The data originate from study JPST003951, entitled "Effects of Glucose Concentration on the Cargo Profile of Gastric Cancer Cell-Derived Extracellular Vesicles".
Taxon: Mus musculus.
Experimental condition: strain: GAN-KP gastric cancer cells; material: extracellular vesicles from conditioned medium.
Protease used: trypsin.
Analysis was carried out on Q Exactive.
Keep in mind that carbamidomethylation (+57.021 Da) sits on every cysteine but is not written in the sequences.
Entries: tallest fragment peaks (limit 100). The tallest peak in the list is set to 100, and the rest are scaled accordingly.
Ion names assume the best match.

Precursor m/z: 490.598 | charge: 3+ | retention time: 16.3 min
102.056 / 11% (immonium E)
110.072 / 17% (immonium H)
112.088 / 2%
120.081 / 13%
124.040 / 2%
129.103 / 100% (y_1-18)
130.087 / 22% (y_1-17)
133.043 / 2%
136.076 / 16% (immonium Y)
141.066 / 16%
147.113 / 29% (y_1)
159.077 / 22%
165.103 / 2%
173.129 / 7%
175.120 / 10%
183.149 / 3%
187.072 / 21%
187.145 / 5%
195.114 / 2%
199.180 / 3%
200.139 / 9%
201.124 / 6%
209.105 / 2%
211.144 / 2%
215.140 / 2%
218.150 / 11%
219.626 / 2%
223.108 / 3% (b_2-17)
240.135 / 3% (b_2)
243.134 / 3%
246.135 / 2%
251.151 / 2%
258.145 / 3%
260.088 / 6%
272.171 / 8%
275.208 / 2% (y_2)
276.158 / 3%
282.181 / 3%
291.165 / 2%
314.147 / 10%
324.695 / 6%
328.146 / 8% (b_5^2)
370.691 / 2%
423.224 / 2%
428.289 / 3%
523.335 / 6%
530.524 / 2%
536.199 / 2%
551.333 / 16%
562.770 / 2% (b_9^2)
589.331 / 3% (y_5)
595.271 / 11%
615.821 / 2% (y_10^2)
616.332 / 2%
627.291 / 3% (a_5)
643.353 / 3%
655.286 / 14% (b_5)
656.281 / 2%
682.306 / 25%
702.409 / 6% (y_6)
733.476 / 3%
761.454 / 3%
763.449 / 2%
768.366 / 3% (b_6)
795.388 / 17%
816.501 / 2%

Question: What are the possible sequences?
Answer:
  [-17.0265]-QKYDHLLENAKK	firm, 99%

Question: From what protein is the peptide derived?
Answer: Centrosomal protein of 55 kDa (Cep55, Q8BT07), residues 234 to 245.

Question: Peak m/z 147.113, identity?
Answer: m/z 147.113 is labelled y_1, which refers to the last residue (K), charge 1+.